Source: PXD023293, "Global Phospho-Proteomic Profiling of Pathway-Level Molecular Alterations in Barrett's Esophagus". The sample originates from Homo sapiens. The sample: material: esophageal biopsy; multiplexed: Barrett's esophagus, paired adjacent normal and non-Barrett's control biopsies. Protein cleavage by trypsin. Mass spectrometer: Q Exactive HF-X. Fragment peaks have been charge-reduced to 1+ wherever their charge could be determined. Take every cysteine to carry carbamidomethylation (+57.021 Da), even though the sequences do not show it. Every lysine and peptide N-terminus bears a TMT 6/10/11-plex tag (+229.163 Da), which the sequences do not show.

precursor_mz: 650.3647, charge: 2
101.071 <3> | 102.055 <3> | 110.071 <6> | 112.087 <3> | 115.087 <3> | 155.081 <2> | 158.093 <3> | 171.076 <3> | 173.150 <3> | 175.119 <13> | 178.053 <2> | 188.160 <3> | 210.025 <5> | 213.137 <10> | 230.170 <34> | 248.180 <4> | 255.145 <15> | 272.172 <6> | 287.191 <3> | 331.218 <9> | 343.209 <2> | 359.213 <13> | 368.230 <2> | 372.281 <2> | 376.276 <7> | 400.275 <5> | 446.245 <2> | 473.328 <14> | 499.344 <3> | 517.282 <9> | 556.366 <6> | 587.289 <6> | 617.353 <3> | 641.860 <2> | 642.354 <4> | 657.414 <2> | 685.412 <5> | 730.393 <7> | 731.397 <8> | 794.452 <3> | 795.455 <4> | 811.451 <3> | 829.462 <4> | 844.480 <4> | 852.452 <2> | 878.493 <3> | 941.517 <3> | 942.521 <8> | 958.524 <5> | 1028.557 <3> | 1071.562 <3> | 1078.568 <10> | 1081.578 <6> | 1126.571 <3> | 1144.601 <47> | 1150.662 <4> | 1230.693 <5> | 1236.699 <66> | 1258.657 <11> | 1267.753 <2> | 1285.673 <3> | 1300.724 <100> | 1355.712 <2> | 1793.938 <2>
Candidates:
1. ESAVNLNAPR [high]
Modifications: only the fixed ones
Formula: C52[13C]4H95N16[15N]O18
Share of listed intensity explained: 23%
Cleavages seen: 7 of 9
Taxon: Homo sapiens
Peaks accounted for: 175.119 -> y1 | 272.172 -> y2 | 343.209 -> y3 | 941.517 -> y9 | 359.213 -> b1 | 446.245 -> b2 | 517.282 -> b3 | 730.393 -> b5 | 1028.557 -> b8 | 158.093 -> y1-NH3 | 255.145 -> y2-NH3 | 331.218 -> a1 | 102.055 -> immonium E | 112.087 -> immonium R-NH3 | 230.170 -> cleaved tag